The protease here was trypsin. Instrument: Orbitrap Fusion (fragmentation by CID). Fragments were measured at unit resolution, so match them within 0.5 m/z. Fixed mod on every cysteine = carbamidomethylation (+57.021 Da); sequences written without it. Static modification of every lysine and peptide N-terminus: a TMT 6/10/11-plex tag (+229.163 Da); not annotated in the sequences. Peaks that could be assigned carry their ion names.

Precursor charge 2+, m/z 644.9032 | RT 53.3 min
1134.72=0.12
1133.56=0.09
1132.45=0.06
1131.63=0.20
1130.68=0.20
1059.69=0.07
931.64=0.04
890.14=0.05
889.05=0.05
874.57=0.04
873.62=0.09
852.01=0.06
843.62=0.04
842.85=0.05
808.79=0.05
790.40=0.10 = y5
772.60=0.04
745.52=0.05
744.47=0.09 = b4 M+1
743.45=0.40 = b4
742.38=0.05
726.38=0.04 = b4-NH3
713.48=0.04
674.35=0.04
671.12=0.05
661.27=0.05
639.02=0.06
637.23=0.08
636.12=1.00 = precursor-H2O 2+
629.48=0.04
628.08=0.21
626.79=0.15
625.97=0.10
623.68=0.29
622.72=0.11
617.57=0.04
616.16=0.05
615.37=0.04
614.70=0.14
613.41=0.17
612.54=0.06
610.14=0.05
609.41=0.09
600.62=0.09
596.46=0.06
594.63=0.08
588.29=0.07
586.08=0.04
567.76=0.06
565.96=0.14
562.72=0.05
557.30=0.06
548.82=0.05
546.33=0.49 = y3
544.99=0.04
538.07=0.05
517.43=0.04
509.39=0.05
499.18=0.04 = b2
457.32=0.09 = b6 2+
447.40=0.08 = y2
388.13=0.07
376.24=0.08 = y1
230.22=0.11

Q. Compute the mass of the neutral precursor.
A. 1287.792 Da, found by subtracting 1.00728 from the m/z and multiplying the difference by 2.

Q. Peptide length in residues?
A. The peptide is 7 residues long.

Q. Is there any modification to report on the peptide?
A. None.

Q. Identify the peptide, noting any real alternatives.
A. LREDVAK
Probability: 95%

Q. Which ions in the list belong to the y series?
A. y1, y2, y3 and y5.